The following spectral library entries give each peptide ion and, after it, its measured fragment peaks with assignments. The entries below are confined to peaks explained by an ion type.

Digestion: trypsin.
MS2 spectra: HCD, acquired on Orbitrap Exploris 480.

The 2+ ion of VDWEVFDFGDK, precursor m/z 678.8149
102.056 160 immonium E
120.081 374 immonium F
129.103 213 y1-H2O
147.114 178 y1
159.093 999 immonium W
187.110 135 a2
215.105 85 b2
302.114 92 int(DW)
316.132 169 int(WE)
319.166 134 y3
401.183 161 b3
431.158 124 int(DWE)
466.230 419 y4
530.231 191 b4
563.254 153 y5-H2O
581.261 258 y5
728.326 839 y6
827.400 736 y7
938.438 133 y8-H2O
956.435 649 y8
1142.526 262 y9
1257.570 146 y10
1258.563 154 y10 iso1
Match confidence: almost certain, 99%

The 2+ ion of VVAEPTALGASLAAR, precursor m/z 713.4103
102.056 118 immonium E
171.150 280 a2
199.145 440 b2
270.183 999 b3
399.229 98 b4
514.303 207 y11^2
645.371 343 y7
758.460 161 y8
829.496 114 y9
930.549 98 y10
1027.596 931 y11
1227.665 215 y13
Match confidence: almost certain, 99%

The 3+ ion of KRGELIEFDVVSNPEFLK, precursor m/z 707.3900
102.056 85 immonium E
120.081 432 immonium F
129.103 262 y1-H2O
147.113 136 y1
187.110 112 int(VS)
215.105 103 int(DV)
263.107 106 int(FD)
407.272 99 y3
413.746 200 b7^2
487.279 124 b8^2
544.793 999 b9^2
584.355 149 b5
594.330 311 b10^2
633.365 534 y5
643.867 83 b11^2
697.443 290 b6
747.408 253 y6
826.489 353 b7
834.441 955 y7
933.508 810 y8
973.564 77 b8
1032.579 211 y9
1088.578 482 b9
1147.608 247 y10
1187.658 157 b10
Match confidence: almost certain, 99%